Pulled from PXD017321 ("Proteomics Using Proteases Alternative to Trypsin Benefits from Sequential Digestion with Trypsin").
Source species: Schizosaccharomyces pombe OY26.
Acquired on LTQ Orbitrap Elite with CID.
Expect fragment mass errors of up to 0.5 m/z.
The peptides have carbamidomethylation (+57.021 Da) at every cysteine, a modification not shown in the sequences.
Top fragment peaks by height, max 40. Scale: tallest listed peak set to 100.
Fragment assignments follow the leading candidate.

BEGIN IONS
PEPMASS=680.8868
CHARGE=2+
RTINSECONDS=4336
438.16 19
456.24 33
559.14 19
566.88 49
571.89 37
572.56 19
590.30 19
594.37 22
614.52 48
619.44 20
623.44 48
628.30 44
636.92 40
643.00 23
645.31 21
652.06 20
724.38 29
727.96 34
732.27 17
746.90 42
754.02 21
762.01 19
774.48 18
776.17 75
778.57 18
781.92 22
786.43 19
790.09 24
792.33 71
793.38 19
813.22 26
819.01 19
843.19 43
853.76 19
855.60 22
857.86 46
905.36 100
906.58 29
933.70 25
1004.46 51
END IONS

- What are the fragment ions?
  590.30 y5; 792.33 y7 +MA; 905.36 y8 +I; 1004.46 y9 +V; 566.88 y10²⁺ +K; 623.44 y11²⁺ +I; 456.24 b4; 571.89 b10²⁺; 628.30 b11²⁺ +I; 438.16 b4-H2O; 793.38 y7 iso1

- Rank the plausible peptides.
  DIKVIMATNRIS
Match probability: 99%

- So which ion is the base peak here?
  The peak at m/z 905.36 is the ion y8, which here means the last 8 residues (IMATNRIS), charge 1+.

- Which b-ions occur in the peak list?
  b4, b10 and b11.

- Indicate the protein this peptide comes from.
  26S proteasome regulatory subunit 4 homolog (mts2, P36612), residues 331 to 342.

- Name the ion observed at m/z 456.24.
  The ion b4 accounts for m/z 456.24: the first 4 residues (DIKV), charge 1+.